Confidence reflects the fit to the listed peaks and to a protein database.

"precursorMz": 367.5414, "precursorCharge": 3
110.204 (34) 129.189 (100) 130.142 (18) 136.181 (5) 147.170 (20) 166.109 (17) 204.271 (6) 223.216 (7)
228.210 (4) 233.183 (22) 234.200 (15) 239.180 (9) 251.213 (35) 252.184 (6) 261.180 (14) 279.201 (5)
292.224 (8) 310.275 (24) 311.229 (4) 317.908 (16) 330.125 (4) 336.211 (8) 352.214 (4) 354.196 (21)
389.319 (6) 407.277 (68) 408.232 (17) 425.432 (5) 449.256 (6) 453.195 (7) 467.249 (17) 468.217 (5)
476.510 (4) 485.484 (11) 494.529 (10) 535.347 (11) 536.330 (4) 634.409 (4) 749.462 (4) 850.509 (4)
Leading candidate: IHTDVKPYK (prob. 60%)
Annotated peaks: no ion series assigned

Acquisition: The spectra were recorded with HCD fragmentation. Material: synthetic peptides.